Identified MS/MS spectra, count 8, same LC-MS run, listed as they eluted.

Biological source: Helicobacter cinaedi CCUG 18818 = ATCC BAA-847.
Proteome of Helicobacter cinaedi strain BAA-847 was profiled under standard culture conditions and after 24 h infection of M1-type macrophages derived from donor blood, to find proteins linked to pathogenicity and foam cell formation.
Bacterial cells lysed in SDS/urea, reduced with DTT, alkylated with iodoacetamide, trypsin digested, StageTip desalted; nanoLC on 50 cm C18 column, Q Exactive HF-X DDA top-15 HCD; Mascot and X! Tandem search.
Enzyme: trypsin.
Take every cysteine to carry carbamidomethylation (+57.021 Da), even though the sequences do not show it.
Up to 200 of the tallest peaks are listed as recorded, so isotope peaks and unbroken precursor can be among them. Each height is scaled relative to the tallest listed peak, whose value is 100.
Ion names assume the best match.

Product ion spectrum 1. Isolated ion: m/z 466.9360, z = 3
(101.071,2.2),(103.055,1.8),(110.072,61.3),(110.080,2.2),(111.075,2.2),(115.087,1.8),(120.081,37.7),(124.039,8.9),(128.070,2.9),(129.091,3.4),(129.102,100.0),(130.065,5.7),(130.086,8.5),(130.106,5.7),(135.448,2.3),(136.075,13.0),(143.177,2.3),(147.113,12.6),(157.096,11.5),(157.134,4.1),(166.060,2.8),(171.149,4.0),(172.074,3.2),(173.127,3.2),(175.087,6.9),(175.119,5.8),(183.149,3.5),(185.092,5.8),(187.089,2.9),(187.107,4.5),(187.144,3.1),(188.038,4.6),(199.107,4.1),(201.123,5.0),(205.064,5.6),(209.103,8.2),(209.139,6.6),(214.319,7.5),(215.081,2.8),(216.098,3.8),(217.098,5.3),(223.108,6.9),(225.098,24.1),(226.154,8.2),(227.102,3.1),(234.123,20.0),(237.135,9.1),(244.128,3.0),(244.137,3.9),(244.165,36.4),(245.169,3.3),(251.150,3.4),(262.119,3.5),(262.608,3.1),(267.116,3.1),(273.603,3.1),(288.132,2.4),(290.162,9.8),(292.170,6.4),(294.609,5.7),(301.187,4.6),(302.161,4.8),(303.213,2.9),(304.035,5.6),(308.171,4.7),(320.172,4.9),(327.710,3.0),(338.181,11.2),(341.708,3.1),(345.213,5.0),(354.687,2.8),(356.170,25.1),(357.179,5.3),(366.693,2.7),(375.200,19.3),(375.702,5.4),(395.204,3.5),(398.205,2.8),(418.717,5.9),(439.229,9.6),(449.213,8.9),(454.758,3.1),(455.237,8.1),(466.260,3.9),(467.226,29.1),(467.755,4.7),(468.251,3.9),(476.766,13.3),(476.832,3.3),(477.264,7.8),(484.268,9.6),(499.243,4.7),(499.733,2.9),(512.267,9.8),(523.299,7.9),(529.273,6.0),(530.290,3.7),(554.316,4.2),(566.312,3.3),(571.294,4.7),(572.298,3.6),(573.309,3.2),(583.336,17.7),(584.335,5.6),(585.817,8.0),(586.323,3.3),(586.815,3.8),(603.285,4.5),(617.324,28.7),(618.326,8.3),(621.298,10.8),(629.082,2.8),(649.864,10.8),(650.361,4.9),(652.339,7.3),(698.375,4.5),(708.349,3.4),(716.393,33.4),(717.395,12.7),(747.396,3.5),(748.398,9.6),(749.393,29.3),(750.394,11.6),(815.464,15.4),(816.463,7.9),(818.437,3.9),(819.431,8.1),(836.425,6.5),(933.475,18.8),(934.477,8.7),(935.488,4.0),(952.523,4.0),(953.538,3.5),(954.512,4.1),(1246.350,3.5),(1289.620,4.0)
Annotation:
y1	147.113
y2	244.165
y3	345.213
y5	530.290
y6	617.324
y7	716.393
y8	815.464
y9	952.523
y9++	476.766
y11++	585.817
y12++	649.864
b5	583.336
b5++	292.170
b6++	341.708
y1-H2O	129.102
y1-NH3	130.086
y2-H2O	226.154
y7-H2O	698.375
b5-NH3	566.312
internal AHV	308.171
internal FAH	356.170
internal FAHV	455.237
internal KFAH	484.268
Imm-H	110.072
Imm-F	120.081
Imm-H isotope	111.075
y1-H2O isotope	130.106
y2 isotope	245.169
y9++ isotope	477.264
b5 isotope	584.335
y11++ isotope	586.323
y6 isotope	618.326
y12++ isotope	650.361
y7 isotope	717.395
y8 isotope	816.463
Proposed peptide: VKFAHVVSANTPK isolated at M+1
Probability correct: 0.99

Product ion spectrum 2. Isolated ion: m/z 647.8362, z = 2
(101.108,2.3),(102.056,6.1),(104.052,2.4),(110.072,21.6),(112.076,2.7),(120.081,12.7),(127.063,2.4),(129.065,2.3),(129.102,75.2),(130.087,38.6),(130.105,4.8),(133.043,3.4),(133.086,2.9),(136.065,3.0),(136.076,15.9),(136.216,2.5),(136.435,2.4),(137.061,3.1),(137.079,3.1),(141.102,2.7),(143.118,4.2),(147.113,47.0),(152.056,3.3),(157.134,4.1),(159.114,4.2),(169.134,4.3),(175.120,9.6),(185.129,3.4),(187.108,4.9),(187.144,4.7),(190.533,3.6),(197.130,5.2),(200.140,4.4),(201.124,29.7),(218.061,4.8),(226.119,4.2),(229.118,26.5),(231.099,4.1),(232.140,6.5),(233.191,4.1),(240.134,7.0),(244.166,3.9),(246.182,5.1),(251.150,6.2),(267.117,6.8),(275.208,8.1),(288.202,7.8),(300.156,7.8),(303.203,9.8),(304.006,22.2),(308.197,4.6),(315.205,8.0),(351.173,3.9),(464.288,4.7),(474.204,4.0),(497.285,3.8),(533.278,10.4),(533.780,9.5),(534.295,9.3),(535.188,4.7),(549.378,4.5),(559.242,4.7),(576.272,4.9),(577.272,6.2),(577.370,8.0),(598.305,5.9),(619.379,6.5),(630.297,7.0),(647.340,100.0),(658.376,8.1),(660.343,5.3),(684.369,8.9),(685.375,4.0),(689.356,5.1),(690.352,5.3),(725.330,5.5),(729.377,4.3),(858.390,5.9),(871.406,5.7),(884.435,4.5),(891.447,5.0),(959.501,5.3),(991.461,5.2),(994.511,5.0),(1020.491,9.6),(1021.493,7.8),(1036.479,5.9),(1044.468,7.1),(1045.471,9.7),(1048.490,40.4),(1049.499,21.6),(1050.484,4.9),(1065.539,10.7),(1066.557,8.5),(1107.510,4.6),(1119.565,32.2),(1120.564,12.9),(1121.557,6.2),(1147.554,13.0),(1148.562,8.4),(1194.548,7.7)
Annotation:
y1	147.113
y2	246.182
y3	303.203
y6	725.330
y8	994.511
y9	1065.539
y9++	533.278
b2	229.118
b3	300.156
b6	684.369
b8	991.461
b9	1048.490
b10	1147.554
y1-H2O	129.102
y1-NH3	130.087
a2	201.124
a9	1020.491
a10	1119.565
Imm-K	101.108
Imm-E	102.056
Imm-F	120.081
Imm-C(cam)	133.043
y1-H2O isotope	130.105
y9++ isotope	533.780
b6 isotope	685.375
a9 isotope	1021.493
b9 isotope	1049.499
a10 isotope	1120.564
b10 isotope	1148.562
Proposed peptide: VEAIRDFCGVK isolated at M+1
Probability correct: 0.99

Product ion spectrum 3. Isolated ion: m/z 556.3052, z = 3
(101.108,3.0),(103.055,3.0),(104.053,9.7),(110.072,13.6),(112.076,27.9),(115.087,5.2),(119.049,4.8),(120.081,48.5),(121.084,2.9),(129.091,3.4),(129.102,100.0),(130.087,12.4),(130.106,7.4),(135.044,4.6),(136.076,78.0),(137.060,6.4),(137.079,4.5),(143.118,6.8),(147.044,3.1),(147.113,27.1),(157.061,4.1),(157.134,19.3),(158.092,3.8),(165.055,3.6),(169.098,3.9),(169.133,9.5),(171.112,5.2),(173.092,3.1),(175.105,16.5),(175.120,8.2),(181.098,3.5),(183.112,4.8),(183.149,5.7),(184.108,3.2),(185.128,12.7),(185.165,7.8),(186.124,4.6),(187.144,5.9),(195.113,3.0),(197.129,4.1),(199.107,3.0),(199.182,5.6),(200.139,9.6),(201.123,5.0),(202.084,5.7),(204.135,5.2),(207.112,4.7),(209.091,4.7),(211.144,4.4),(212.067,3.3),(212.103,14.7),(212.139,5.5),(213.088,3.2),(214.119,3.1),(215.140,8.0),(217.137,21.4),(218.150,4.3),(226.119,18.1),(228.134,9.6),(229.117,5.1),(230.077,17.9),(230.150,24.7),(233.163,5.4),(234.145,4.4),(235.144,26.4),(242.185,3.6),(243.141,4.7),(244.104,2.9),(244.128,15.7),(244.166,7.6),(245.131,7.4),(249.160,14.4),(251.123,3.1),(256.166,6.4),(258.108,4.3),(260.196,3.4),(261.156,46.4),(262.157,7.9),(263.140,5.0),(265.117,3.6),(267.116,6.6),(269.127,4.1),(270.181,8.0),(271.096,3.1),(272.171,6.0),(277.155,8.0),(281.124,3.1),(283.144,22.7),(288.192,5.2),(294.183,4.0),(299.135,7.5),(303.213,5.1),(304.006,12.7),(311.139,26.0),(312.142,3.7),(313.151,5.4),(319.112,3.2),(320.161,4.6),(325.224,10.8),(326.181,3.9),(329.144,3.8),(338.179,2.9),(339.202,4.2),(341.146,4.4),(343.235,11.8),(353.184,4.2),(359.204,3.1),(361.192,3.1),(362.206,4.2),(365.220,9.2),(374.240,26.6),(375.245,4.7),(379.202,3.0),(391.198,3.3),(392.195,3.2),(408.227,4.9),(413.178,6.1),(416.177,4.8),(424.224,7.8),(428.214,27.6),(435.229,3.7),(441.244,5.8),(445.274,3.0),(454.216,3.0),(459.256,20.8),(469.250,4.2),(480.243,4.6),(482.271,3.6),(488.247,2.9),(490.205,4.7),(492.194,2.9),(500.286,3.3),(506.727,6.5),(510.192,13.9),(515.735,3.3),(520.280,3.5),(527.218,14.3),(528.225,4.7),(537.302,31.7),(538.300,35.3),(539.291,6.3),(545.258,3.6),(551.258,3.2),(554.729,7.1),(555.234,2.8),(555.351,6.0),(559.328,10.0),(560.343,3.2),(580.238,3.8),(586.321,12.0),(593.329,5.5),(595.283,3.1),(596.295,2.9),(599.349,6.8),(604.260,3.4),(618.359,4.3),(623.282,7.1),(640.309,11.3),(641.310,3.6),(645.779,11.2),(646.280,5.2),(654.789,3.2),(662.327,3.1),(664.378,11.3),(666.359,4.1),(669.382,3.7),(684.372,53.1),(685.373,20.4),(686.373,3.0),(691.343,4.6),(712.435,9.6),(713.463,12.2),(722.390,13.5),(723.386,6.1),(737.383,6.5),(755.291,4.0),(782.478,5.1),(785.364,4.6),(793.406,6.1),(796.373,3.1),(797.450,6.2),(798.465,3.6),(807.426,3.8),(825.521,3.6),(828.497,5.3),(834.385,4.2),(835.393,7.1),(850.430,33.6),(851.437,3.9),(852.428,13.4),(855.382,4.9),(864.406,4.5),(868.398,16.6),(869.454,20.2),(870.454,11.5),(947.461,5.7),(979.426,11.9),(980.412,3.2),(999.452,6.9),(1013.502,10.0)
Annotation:
y1	147.113
y2	261.156
y3	374.240
y4	537.302
y5	684.372
y6	797.450
b2	230.150
b3	343.235
b8	869.454
b8++	435.229
y1-H2O	129.102
y1-NH3	130.087
y2-NH3	244.128
y4-NH3	520.280
b2-H2O	212.139
b3-H2O	325.224
b8-NH3	852.428
internal PNS-H2O	281.124
internal PNS	299.135
internal YLN	391.198
internal PNSN	413.178
internal IFY	424.224
internal PNSNN	527.218
internal PNSNNI	640.309
Imm-K	101.108
Imm-F	120.081
Imm-Y	136.076
Imm-F isotope	121.084
y1-H2O isotope	130.106
Imm-Y isotope	137.079
y2 isotope	262.157
y3 isotope	375.245
internal PNSNN isotope	528.225
internal PNSNNI isotope	641.310
y5 isotope	685.373
y5 2nd isotope	686.373
b8 isotope	870.454
Proposed peptide: TKLPNSNNIFYLNK isolated at M+1
Probability correct: 0.99

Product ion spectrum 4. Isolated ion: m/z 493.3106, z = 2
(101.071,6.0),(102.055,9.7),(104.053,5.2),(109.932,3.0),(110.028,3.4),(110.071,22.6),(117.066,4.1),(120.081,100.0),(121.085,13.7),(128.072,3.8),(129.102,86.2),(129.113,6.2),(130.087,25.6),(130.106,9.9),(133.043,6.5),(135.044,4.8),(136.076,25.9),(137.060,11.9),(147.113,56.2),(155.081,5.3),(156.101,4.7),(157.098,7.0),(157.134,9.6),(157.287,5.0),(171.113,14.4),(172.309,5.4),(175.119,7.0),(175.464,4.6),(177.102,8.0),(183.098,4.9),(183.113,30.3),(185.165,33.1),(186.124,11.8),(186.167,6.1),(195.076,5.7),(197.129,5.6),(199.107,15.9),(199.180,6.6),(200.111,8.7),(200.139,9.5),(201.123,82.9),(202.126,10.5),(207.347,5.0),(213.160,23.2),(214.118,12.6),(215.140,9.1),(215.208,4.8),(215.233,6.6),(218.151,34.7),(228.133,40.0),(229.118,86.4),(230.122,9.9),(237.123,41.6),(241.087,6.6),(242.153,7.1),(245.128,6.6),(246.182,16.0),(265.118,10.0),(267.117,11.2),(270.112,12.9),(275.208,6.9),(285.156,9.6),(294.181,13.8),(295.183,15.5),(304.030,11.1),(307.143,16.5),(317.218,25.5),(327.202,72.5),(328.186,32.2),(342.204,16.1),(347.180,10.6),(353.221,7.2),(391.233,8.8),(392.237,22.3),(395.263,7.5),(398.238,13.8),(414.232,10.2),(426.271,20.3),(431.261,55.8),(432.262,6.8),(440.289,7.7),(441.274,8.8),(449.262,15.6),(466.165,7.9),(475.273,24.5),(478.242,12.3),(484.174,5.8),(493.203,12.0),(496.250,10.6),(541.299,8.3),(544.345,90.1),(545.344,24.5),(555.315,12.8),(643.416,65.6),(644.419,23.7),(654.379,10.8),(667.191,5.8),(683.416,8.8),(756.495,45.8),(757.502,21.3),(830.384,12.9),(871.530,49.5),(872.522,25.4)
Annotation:
y1	147.113
y2	218.151
y3	317.218
y4	431.261
y5	544.345
y6	643.416
y7	756.495
y8	871.530
b2	229.118
b3	342.204
b4	441.274
y1-H2O	129.102
y1-NH3	130.087
y2-H2O	200.139
y4-NH3	414.232
a2	201.123
internal NVA	285.156
internal VIN	327.202
internal DIV	328.186
internal INVA	398.238
internal VINV	426.271
internal IVIN	440.289
y1-H2O isotope	130.106
a2 isotope	202.126
b2 isotope	230.122
y4 isotope	432.262
y5 isotope	545.344
y6 isotope	644.419
y7 isotope	757.502
Proposed peptide: IDIVINVAK isolated at M+1
Probability correct: 0.99

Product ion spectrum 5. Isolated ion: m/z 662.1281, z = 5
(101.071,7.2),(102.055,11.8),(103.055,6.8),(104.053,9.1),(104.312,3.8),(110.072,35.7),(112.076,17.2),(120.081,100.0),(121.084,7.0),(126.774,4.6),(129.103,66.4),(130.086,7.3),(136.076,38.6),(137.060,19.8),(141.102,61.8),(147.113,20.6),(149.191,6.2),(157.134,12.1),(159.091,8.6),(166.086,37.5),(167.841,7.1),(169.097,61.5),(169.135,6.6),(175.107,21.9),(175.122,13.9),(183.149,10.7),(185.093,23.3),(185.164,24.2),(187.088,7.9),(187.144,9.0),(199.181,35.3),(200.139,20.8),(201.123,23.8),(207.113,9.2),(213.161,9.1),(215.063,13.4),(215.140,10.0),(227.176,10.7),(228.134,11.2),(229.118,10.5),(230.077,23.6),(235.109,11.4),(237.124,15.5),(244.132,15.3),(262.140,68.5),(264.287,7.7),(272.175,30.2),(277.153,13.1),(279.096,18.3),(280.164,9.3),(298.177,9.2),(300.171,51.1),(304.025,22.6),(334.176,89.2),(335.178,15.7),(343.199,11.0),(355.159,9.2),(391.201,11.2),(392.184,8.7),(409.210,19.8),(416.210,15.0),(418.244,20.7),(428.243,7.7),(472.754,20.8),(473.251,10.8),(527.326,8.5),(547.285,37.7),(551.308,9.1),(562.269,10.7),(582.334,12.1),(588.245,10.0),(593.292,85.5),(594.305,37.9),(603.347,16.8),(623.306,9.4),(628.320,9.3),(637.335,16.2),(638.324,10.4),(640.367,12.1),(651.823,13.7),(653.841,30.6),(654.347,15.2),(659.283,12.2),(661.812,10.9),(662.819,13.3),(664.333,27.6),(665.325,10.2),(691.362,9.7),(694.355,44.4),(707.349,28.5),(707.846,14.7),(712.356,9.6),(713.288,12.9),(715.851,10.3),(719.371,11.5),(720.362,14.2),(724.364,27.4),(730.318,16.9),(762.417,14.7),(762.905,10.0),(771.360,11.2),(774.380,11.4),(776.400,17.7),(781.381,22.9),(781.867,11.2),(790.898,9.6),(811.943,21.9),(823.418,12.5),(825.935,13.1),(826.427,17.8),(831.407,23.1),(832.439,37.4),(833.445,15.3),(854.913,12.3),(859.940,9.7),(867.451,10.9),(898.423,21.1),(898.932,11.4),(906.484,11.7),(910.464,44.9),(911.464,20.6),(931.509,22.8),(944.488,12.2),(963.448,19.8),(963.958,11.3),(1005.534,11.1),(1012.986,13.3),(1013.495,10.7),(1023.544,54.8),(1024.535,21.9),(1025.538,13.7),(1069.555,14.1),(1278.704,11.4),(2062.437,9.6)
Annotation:
y1	175.122
y4	418.244
y5	547.285
y6	694.355
y7	831.407
y7++	416.210
y8	944.488
y8++	472.754
y10++	594.305
y11++	651.823
y12++	715.851
y13++	781.381
y14++	854.913
y15++	898.423
y20+++	774.380
b2	227.176
b5	582.334
b12++	691.362
b24+++	963.448
y3-NH3	300.171
y12-NH3++	707.349
b6-H2O	724.364
b14-NH3++	790.898
a2	199.181
internal TAA	244.132
internal PSL-H2O	280.164
internal PSL	298.177
Imm-Q	101.071
Imm-E	102.055
Imm-M	104.053
Imm-H	110.072
Imm-F	120.081
Imm-F isotope	121.084
y12-NH3++ isotope	707.846
y15++ isotope	898.932
Proposed peptide: LLAHFCKDPSLVESFMQDKDIHFETAAR isolated at M+1
Probability correct: 0.99

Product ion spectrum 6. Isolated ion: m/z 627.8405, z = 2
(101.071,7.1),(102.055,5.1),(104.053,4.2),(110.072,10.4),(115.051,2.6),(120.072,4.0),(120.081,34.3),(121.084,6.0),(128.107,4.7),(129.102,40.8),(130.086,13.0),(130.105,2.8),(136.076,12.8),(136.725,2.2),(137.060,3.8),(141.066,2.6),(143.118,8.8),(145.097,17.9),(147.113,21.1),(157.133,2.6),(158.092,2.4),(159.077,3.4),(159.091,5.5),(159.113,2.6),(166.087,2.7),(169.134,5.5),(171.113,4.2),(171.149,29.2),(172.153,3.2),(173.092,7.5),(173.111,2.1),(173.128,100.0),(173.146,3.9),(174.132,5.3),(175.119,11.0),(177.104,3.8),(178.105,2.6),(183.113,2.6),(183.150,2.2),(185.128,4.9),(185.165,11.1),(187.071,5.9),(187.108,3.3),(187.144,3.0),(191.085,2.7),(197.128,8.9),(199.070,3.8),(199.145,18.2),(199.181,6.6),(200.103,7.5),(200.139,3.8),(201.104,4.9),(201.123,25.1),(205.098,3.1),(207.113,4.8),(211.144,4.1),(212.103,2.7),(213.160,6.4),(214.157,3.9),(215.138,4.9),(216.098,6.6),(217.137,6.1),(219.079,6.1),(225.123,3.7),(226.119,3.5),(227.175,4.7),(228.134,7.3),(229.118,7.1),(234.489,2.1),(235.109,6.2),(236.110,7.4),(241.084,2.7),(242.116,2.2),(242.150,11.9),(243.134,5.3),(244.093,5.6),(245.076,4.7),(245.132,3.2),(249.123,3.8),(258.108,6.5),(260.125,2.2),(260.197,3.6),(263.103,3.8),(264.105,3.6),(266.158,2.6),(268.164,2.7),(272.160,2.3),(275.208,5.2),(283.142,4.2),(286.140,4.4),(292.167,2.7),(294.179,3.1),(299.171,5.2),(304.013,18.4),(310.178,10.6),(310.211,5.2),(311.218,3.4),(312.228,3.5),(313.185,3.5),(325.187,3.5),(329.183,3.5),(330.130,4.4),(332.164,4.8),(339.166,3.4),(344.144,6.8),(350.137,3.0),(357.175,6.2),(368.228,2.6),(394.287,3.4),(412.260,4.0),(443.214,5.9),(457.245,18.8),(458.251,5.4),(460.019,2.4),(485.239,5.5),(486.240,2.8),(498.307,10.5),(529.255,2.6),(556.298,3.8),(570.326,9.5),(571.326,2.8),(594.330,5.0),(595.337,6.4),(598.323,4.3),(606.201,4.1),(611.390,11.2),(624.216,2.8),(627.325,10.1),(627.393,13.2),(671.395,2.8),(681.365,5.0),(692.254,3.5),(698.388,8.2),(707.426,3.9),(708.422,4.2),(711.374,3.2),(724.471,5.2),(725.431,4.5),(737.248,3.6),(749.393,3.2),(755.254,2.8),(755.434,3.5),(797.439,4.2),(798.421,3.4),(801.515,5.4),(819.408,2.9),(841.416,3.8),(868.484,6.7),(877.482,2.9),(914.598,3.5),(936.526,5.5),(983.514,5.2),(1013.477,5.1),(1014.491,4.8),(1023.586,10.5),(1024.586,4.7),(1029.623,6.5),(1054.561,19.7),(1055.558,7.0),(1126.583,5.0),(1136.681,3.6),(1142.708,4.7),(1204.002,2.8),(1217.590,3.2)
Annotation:
y1	147.113
y2	310.178
y3	457.245
y4	570.326
y5	698.388
y7	868.484
y8	983.514
y9	1054.561
b2	201.123
b3	272.160
b8	798.421
y1-H2O	129.102
y1-NH3	130.086
y2-H2O	292.167
y5-NH3	681.365
b2-H2O	183.113
a2	173.128
internal AN[Deamidated]A	258.108
internal N[Deamidated]AV	286.140
internal AVQ	299.171
internal AN[Deamidated]AV	357.175
Imm-Q	101.071
Imm-F	120.081
Imm-Y	136.076
Imm-F isotope	121.084
y1-H2O isotope	130.105
a2 isotope	174.132
y3 isotope	458.251
y4 isotope	571.326
y9 isotope	1055.558
Proposed peptide: SIAN[Deamidated]AVQIFYK
Probability correct: 0.99

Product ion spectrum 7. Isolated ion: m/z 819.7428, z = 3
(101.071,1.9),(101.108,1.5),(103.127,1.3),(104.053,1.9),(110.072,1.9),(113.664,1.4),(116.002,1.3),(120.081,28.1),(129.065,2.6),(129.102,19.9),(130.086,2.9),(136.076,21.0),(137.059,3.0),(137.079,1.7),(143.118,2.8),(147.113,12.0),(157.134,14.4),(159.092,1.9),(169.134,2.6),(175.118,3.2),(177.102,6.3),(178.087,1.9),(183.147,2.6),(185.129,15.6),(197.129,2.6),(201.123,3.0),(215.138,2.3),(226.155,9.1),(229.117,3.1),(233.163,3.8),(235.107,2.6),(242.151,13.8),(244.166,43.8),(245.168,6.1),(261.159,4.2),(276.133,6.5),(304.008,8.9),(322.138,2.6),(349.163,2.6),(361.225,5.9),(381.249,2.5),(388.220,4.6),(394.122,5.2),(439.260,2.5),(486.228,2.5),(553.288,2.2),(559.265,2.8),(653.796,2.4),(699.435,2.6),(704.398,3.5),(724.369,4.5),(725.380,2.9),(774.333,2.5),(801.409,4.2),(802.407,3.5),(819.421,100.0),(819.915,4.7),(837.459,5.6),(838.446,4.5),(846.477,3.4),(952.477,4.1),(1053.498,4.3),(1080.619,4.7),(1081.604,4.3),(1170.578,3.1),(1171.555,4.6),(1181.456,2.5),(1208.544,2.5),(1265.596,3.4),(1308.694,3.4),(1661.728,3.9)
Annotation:
y1	147.113
y2	244.166
y7	699.435
y10	1080.619
y12	1308.694
y15++	837.459
y17++	952.477
y21++	1171.555
b2	185.129
b3	242.151
y1-H2O	129.102
y1-NH3	130.086
y2-H2O	226.155
a2	157.134
internal AG-CO	101.071
internal AG	129.065
internal TI-H2O	197.129
internal TI	215.138
internal AGF	276.133
internal NPH	349.163
internal YDD	394.122
Imm-K	101.108
Imm-H	110.072
Imm-F	120.081
Imm-Y	136.076
Imm-Y isotope	137.079
y2 isotope	245.168
Proposed peptide: IAGFYDDFFANNPHFGTIAIPK isolated at M+2
Probability correct: 0.90

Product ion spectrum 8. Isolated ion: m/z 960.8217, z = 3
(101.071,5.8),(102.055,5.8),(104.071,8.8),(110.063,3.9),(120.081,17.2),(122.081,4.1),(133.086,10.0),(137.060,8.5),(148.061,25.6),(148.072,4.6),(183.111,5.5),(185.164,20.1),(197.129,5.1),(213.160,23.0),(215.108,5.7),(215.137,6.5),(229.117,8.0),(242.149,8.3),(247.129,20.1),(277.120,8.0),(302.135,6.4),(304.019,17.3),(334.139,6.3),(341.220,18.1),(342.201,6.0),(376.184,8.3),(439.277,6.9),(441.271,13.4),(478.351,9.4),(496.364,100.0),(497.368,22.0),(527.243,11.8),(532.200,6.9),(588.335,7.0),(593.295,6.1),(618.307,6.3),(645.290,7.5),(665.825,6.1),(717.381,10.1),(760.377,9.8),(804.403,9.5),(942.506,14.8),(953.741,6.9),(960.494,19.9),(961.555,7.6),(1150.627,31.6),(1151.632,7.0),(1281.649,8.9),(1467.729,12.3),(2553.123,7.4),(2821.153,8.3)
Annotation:
y1	148.061
y2	247.129
b2	213.160
b4	441.271
b5	588.335
b6	717.381
y2-H2O	229.117
a2	185.164
internal TEA	302.135
internal GFE	334.139
internal IVE	342.201
internal VEF	376.184
internal PATQE	527.243
Imm-Q	101.071
Imm-E	102.055
Imm-F	120.081
Proposed peptide: VIVEFESPATQELITEAILDTGFEVE isolated at M+1
Probability correct: 0.90